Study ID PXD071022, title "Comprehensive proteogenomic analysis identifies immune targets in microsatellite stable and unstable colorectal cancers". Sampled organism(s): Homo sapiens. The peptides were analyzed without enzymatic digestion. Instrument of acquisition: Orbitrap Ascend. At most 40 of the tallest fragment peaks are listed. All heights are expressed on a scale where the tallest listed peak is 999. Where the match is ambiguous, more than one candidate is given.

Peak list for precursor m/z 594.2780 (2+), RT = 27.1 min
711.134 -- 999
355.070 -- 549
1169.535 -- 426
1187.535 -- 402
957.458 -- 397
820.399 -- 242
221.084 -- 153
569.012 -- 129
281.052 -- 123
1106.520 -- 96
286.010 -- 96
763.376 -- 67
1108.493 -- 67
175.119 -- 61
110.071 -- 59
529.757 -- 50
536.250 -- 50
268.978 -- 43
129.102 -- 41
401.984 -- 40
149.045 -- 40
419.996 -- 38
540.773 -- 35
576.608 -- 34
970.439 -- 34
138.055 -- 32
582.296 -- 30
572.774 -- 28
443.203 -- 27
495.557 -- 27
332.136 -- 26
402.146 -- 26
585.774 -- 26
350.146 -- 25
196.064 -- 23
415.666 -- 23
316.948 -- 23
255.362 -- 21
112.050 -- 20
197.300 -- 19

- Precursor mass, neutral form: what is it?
  By the relation M = (m/z − 1.00728) × 2, M is 1186.541 Da.

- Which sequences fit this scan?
  ETHGNLMTER
Certainty: 0.99

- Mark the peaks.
  110.071 = Imm-H, 175.119 = y1+, 350.146 = b3-H2O+, 529.757 = y9++, 536.250 = y4+, 763.376 = y6+, 820.399 = y7+, 957.458 = y8+

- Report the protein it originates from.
  Nucleoporin NUP188 (NUP188, Q5SRE5), residues 189 to 198.